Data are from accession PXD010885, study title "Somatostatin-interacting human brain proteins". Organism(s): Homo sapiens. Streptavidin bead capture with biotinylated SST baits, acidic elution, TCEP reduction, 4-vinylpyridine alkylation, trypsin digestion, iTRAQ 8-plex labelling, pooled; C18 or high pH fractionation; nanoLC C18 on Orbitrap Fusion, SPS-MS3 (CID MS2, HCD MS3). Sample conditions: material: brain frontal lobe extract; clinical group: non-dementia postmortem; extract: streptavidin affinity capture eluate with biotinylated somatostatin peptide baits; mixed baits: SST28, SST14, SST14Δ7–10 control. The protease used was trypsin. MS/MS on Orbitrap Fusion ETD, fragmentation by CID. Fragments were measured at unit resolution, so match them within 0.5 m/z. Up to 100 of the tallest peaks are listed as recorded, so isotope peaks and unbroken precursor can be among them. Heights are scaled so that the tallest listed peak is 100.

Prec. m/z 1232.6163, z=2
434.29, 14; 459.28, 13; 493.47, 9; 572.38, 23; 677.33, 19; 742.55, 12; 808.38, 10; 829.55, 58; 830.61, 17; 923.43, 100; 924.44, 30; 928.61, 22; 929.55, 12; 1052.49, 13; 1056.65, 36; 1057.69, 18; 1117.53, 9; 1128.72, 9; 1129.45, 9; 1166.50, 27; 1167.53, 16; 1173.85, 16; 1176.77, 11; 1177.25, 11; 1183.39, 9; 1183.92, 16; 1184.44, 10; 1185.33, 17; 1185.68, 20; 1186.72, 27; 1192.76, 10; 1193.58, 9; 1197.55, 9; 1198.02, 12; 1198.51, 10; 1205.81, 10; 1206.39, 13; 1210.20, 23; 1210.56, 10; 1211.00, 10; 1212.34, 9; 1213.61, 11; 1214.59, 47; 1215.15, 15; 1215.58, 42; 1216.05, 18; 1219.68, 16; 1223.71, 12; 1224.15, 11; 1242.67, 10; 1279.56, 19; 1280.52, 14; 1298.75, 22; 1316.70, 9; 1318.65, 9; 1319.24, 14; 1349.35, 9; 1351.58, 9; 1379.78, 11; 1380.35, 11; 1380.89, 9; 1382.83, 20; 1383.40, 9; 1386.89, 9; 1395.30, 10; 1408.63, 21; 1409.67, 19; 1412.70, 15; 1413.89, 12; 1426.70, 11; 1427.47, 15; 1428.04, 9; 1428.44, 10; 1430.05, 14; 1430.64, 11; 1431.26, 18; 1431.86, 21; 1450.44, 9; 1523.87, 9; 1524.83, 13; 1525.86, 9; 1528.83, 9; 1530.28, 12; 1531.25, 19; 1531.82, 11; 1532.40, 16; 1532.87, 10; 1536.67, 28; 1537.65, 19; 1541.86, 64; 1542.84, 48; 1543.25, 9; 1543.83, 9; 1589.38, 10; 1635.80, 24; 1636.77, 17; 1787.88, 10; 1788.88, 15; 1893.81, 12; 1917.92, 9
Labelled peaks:
- 459.28: y4
- 572.38: y5 +I
- 742.55: y7 +GI
- 829.55: y8 +S
- 928.61: y9 +V
- 1056.65: y10 +Q
- 1185.68: y11 +E
- 1298.75: y12 +L
- 1412.70: y13 +N
- 1541.86: y14 +E
- 1787.88: y16 +MD
- 434.29: b1 +[iTRAQ8plex]-E
- 677.33: b3 +NE
- 808.38: b4 +M
- 923.43: b5 +D
- 1052.49: b6 +E
- 1166.50: b7 +N
- 1279.56: b8 +L
- 1408.63: b9 +E
- 1536.67: b10 +Q
- 1635.80: b11 +V
- 1523.87: y14-H2O
- 1524.83: y14-NH3
- 1223.71: p-H2O++
- 830.61: y8 isotope
- 924.44: b5 isotope
- 929.55: y9 isotope
- 1057.69: y10 isotope
- 1167.53: b7 isotope
- 1280.52: b8 isotope
- 1409.67: b9 isotope
- 1413.89: y13 isotope
- 1525.86: y14-NH3 isotope
- 1537.65: b10 isotope
- 1542.84: y14 isotope
- 1636.77: b11 isotope
Candidate peptides: {"[iTRAQ8plex]-ENEMDENLEQVSGIIGNLR": "confident"}
Modified residues: an iTRAQ 8-plex tag on the N-terminus
Elemental formula: C95[13C]7H170N29[15N]O38S
Calculated monoisotopic mass: 2463.2218 Da
Precursor mass error: -1.5 ppm
Share of listed intensity explained: 50%
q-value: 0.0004
Source protein: Synaptosomal-associated protein 25 (SNAP25, P60880)
Location: 143-161